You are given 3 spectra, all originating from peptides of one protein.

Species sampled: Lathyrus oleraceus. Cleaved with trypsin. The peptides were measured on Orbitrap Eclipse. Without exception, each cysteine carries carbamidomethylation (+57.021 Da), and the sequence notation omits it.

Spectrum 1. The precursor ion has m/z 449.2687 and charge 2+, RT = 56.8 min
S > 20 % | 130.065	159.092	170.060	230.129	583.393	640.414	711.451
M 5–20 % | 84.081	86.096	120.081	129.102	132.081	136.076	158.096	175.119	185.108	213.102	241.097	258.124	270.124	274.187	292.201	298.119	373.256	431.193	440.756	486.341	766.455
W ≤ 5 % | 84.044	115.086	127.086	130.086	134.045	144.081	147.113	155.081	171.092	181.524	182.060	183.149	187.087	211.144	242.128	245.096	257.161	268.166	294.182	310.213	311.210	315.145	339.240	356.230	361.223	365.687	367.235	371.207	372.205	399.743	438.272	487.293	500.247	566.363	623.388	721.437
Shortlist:
1) WAGPLVVR (very strong)
Ions assigned:
y6	640.414
y7	711.451
immonium W	159.092
y5	583.393
a2	230.129
y1	175.119
immonium L/I	86.096
b2	258.124
y3	373.256
y4	486.341
p-NH3 2+	440.756
y5 2+	292.201
y2	274.187
y6-NH3	623.388
int. PL-CO	183.149
int. GPL	268.166
int. GP	155.081
int. GPLV	367.235
int. PL	211.144
y2-NH3	257.161
int. GP-CO	127.086
b3	315.145
y7 2+	356.230
y5-NH3	566.363
int. PLV	310.213

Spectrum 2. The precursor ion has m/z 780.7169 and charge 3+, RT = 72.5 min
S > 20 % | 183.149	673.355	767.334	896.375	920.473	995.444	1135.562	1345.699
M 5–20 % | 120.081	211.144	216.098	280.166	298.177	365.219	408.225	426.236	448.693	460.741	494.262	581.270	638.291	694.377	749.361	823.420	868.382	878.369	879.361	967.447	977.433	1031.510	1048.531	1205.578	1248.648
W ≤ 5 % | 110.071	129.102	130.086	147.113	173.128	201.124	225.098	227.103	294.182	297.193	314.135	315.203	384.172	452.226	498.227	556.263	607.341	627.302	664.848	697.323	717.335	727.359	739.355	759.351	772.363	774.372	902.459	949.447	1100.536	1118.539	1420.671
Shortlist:
1) HSLNEGEEVPLSQPESIEAFK (very strong)
Ions assigned:
y8	920.473
b9	995.444
b8	896.375
y12	1345.699
y10	1135.562
y12 2+	673.355
b7	767.334
int. PL-CO	183.149
y8 2+	460.741
int. PL	211.144
b5	581.270
int. PLSQ	426.236
a9	967.447
b9-H2O	977.433
int. PLS	298.177
b6	638.291
y6	694.377
y4	494.262
y9-NH3	1031.510
y11	1248.648
y9	1048.531
b8-H2O	878.369
int. PLS-H2O	280.166
b11	1205.578
y3	365.219
y7	823.420
immonium F	120.081
a8	868.382
int. SQ	216.098
b8 2+	448.693
int. PESIEA	627.302
b4	452.226
b13	1420.671
int. PE	227.103
y2	294.182
y1	147.113
y1-H2O	129.102
int. PESIE	556.263
b9 2+	498.227
b2	225.098
y10-NH3	1118.539
y8-H2O	902.459
b7 2+	384.172
int. PES	314.135
y1-NH3	130.086
int. SL-CO	173.128
immonium H	110.071
y5	607.341
int. SL	201.124

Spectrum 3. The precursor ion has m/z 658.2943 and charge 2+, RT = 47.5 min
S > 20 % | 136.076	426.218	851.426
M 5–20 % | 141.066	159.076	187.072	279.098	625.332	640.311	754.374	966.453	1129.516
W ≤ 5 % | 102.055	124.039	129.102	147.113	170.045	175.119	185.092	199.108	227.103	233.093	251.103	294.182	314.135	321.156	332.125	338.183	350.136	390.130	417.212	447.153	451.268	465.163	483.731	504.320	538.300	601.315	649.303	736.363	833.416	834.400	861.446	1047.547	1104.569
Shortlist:
1) GEYDPESSLYR (very strong)
Ions assigned:
y7	851.426
y7 2+	426.218
immonium Y	136.076
y8	966.453
y5	625.332
a2	159.076
int. YD	279.098
b2	187.072
y6	754.374
y9	1129.516
y1	175.119
y4	538.300
int. PE	227.103
int. YD-CO	251.103
y7-H2O 2+	417.212
b3	350.136
b4	465.163
y7-H2O	833.416
y2	338.183
int. PE-CO	199.108
y8 2+	483.731
y7-NH3	834.400
y3	451.268
b4-H2O	447.153
y6-H2O	736.363
y2-NH3	321.156
b3-H2O	332.125
immonium E	102.055
int. PES	314.135

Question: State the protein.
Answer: Protein PLASTID TRANSCRIPTIONALLY ACTIVE 10 (KIW84_054056, A0A9D5AHM6, Pisum sativum).

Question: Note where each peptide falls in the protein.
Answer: HSLNEGEEVPLSQPESIEAFK (123-143), WAGPLVVR (183-190), GEYDPESSLYR (578-588).

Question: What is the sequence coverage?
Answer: They cover 40 of 697 residues (6%).